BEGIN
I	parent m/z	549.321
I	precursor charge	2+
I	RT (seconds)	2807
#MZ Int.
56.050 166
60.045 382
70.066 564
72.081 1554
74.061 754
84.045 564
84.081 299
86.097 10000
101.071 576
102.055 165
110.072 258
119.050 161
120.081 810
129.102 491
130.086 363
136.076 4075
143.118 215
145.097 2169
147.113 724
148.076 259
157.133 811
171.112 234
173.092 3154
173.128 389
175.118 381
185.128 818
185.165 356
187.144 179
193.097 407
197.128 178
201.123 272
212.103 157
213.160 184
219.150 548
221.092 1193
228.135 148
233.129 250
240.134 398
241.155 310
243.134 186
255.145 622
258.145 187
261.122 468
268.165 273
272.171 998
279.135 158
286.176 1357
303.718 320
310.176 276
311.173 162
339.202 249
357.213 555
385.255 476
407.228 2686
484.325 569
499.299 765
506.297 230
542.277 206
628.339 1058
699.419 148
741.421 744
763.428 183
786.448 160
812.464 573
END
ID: TALAIENLPR, confident, 99%
Chemical formula: C48H84N14O15 | Monoisotopic mass: 1096.6241 Da | Matched intensity: 56% | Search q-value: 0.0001 | Measured neutral mass: 1096.627 Da | Residues the ladder does not order: T1-A2
Interpreted peaks: imm. P = 70.066, a1 = 74.061, imm. E-H2O = 84.045, imm. L/I = 86.097, imm. E = 102.055, a2 = 145.097, internal-AL-CO = 157.133, b2 = 173.092, y1 = 175.118, internal-AL = 185.128, internal-NL = 228.135, internal-IE = 243.134, y2-NH3 = 255.145, b3-H2O = 268.165, y2 = 272.171, b3 = 286.176, b4-H2O = 339.202, b4 = 357.213, y3 = 385.255, y4 = 499.299, y5 = 628.339, y6 = 741.421, y7 = 812.464

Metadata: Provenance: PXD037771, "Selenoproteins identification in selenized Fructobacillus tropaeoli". Source organism: Fructobacillus tropaeoli. Conditions of this sample: strain: CRL 2034; material: cell-free extract; medium: MRSf; time: 24 h growth; extract: size-exclusion chromatography selenium peak fraction, trypsin digest. Digestion of the proteins employed trypsin. Instrument and fragmentation method: Q Exactive HF, HCD.